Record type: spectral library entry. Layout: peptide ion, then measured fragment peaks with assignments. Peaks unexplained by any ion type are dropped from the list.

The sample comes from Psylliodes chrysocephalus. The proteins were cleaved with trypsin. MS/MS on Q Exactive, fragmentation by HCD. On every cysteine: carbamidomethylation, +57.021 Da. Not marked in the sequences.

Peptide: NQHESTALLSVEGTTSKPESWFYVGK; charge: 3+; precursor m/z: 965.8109
[204.134,546] y(2)
[226.082,170] b(2)-NH3
[243.109,207] b(2)
[267.109,177] internal-HE
[303.202,382] y(3)
[362.157,234] b(3)-H2O
[380.167,387] b(3)
[466.266,307] y(4)
[509.210,421] b(4)
[532.261,180] b(10)-H2O²⁺
[613.335,136] y(5)
[768.325,216] b(7)
[793.896,166] y(14)²⁺
[881.412,414] b(8)
[951.469,201] y(17)²⁺
[959.812,209] precursor-H2O³⁺
[960.135,742] precursor-NH3³⁺
[994.496,368] b(9)
[1008.010,137] y(18)²⁺
[1063.520,145] b(10)-H2O
[1081.525,153] b(10)
[1100.074,132] y(20)²⁺
[1112.541,1000] y(9)
[1162.583,154] b(11)-H2O
[1194.117,461] y(22)²⁺
[1215.583,128] b(22)²⁺
[1240.636,160] y(10)
[1258.625,414] y(23)²⁺
[1309.642,154] b(12)
[1327.157,363] y(24)²⁺
[1327.660,759] y(11)
[1428.716,151] y(12)
[1586.786,222] y(14)
[1715.827,170] y(15)
Estimated confidence: 99%

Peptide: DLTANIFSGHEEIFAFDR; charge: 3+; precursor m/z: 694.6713
[175.119,156] y(1)
[186.087,125] internal-AN
[200.139,138] internal-NI-CO
[201.123,1000] a(2)
[228.134,95] internal-NI
[229.118,329] b(2)
[287.134,119] internal-TAN
[312.156,113] b(3)-H2O
[582.277,104] y(9)²⁺
[654.304,165] y(11)²⁺
[655.317,160] y(5)
[727.838,384] y(12)²⁺
[784.376,122] y(13)²⁺
[841.402,173] y(14)²⁺
[876.917,183] y(15)²⁺
[897.452,123] y(7)
[927.449,246] y(16)²⁺
[1026.489,144] y(8)
[1307.607,163] y(11)
[1454.680,93] y(12)
Estimated confidence: 99%